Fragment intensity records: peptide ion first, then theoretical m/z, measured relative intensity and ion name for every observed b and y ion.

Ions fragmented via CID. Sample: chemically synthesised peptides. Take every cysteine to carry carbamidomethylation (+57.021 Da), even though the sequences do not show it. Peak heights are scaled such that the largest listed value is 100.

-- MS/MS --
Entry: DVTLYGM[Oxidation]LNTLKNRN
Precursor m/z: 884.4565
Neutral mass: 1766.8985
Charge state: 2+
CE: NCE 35
         peak_mz    Rel. Int. [%]       Annotation
         818.430              100            b14++
         826.943               77            y14++
        1176.615               67              y10
         745.432               52               y6
        1339.679               46              y11
         670.343               38            y11++
         531.300               35               y4
         777.409               35            y13++
         796.355               35               b7
         859.474               33               y7
         972.559               29               y8
         403.205               25               y3
         644.384               21               y5
         726.885               17            y12++
        1119.594               17               y9
         429.234               15               b4
         649.319               12               b6
         683.358               12            b12++
         316.150               10               b3
        1124.529               10              b10
         289.162                8               y2
         909.439                8               b8
         592.298                6               b5
         740.379                6            b13++
        1479.751                6              b13
         430.241                4             y7++
         588.811                4            y10++
        1237.613                4              b11
        1365.708                4              b12
        1452.763                4              y12
        1553.810                4              y13
         560.301                2             y9++

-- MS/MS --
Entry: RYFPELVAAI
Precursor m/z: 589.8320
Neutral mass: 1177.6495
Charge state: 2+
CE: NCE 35
         peak_mz    Rel. Int. [%]       Annotation
         524.285              100             b9++
         488.766               46             b8++
         905.488               22               b7
         976.525               14               b8
         453.248                9             b7++
        1047.562                8               b9
         274.176                6               y3
         203.139                5               y2
         467.240                5               b3
         564.293                5               b4
         373.245                3               y4
         712.424                3               y7
         806.420                3               b6
         486.329                2               y5
         693.336                1               b5

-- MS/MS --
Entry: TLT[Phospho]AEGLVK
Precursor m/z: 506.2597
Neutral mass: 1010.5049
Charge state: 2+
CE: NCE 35
         peak_mz    Rel. Int. [%]       Annotation
         797.380              100               y7
         215.139               29               b2
         545.329               22               y5
         616.366               16               y6
         416.287               14               y4
         455.736               11             y8++
         467.190               11               b4
         396.153                7               b3
         246.181                4               y2
         596.233                4               b5
         865.407                4               b8
         359.265                3               y3
         147.113                2               y1
         766.338                2               b7
         653.254                1               b6
         910.465                1               y8

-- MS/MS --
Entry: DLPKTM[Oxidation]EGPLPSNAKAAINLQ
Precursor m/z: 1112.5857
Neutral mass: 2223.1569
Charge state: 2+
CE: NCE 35
         peak_mz    Rel. Int. [%]       Annotation
         998.530              100            y19++
        1055.072               92            y20++
         925.988               48            b18++
        1039.551               47            b20++
        1126.621               40              y11
        1393.780               35              y14
        1098.550               34              b10
         983.009               18            b19++
         757.457               13               y7
         831.392               10               b7
         869.446               10            b17++
         950.004               10            y18++
        1336.758               10              y13
         942.537                8               y9
         985.466                8               b9
        1595.810                8              b15
         828.494                6               y8
         888.413                6               b8
        1396.678                6              b13
        1467.715                6              b14
        1522.822                6              y15
        1770.906                6              y17
         833.927                5            b16++
        1239.706                5              y12
        1282.635                5              b12
        1666.847                5              b16
        1669.858                5              y16
        1737.884                5              b17
         555.314                3               b5
         702.349                3               b6
         885.956                3            y17++
        1195.603                3              b11
        1850.968                3              b18
         487.287                2               y4
         629.362                2               y6
        1029.569                2              y10

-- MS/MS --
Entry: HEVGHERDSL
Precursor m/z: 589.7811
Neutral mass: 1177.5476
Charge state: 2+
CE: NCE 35
         peak_mz    Rel. Int. [%]       Annotation
         912.453              100               y8
         267.109               51               b2
         480.718               49             b8++
         813.385               45               y7
        1041.496               19               y9
         756.363               14               y6
         366.177               13               b3
         490.262               11               y4
         521.252               11             y9++
         524.234               11             b9++
         619.305               11               y5
         423.199                8               b4
         560.258                7               b5
         689.300                6               b6
         378.685                4             y6++
         407.196                4             y7++
         456.730                3             y8++

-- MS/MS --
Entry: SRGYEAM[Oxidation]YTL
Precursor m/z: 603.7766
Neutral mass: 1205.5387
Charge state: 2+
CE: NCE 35
         peak_mz    Rel. Int. [%]       Annotation
         538.229              100             b9++
         974.404               20               b8
         811.340               18               b7
         487.705                9             b8++
         233.150                6               y2
         396.213                5               y3
         664.305                5               b6
        1075.451                5               b9
         464.225                3               b4
         543.248                3               y4
         593.268                3               b5
         614.285                2               y5
         743.328                1               y6
         963.413                1               y8

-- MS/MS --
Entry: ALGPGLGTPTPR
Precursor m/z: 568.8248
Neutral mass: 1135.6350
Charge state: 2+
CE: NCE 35
         peak_mz    Rel. Int. [%]       Annotation
         476.764              100            y10++
         628.341               63               y6
         448.253               54             y9++
         509.308               39               b6
         470.272               21               y4
         952.521               10              y10
         667.377                8               b8
         895.500                6               y9
         533.306                5            y11++
         741.425                5               y7
         396.224                4               b5
         272.172                3               y2
         865.478                3              b10
         185.128                2               b2
         242.150                2               b3
         798.447                2               y8
         373.219                1               y3

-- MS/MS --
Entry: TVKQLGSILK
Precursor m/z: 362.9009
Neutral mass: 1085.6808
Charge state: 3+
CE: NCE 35
         peak_mz    Rel. Int. [%]       Annotation
         443.790              100             y8++
         201.123               24               b2
         517.334               22               y5
         460.313               17               y4
         493.324               15             y9++
         470.795               13             b9++
         314.195               11             b6++
         373.281                9               y3
         457.277                9               b4
         147.113                7               y1
         260.197                7               y2
         285.684                7             b5++
         130.602                4             y2++
         230.660                4             y4++
         259.171                4             y5++
         315.713                4             y6++
         414.253                4             b8++
         229.142                2             b4++
         329.218                2               b3
         570.361                2               b5
         627.382                2               b6

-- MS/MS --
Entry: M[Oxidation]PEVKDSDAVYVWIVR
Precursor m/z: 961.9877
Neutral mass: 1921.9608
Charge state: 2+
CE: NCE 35
         peak_mz    Rel. Int. [%]       Annotation
        1322.674              100              y11
        1005.588               70               y8
        1450.769               63              y12
         835.482               57               y6
        1207.647               50              y10
         573.351               40               y4
         775.422               37            y13++
         918.387               37               b8
        1549.837               33              y13
         839.944               30            y14++
         934.551               30               y7
         672.419               20               y5
        1120.615               20               y9
         473.206               17               b4
        1350.625               17              b12
         716.328               13               b6
         725.888               13            y12++
         888.470               13            y15++
        1088.493               13              b10
         374.138               10               b3
         601.301               10               b5
         387.271                7               y3
         803.360                7               b7
        1251.556                7              b11
        1536.704                7              b13
        1678.880                7              y14
         825.398                3            b14++
         874.932                3            b15++
         989.424                3               b9

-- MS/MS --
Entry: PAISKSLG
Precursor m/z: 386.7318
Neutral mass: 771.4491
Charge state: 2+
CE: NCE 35
         peak_mz    Rel. Int. [%]       Annotation
         604.366              100               y6
         169.097               57               b2
         491.282               46               y5
         675.404               35               y7
         349.216               22             b7++
         282.181               16               b3
         369.213               10               b4
         497.308               10               b5
         404.250                6               y4
         189.123                4               y2
         584.340                4               b6
         276.155                2               y3
         302.687                1             y6++
         697.424                1               b7

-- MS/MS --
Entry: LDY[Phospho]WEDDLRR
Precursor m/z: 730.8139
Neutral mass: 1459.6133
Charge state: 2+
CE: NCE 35
         peak_mz    Rel. Int. [%]       Annotation
         616.758              100             y8++
         674.358               25               y5
         559.331               21               y4
         444.304               17               y3
         472.148               15               b3
         902.297               15               b6
         495.244               12             y7++
         658.227                9               b4
        1017.324                9               b7
        1286.509                7               b9
         402.204                6             y6++
         787.270                6               b5
         803.401                6               y6
         989.480                3               y7
         331.220                2               y2
         643.758                2             b9++
         337.683                1             y5++
        1130.408                1               b8
        1232.510                1               y8

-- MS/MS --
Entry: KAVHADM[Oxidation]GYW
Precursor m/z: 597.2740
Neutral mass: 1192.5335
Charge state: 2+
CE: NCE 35
         peak_mz    Rel. Int. [%]       Annotation
         495.229              100             b9++
         989.451               92               b9
         205.097               26               y1
         497.708               21             y8++
         895.340               11               y7
         436.267               10               b4
         622.331                9               b6
         507.304                8               b5
         994.409                7               y8
         368.160                6               y2
         448.174                6             y7++
         826.388                6               b8
         769.366                5               b7
         299.208                4               b3
         572.217                4               y4
         687.244                4               y5
         758.281                4               y6
         413.697                3             b8++
        1065.446                2               y9
         425.182                1               y3
         533.227                1             y9++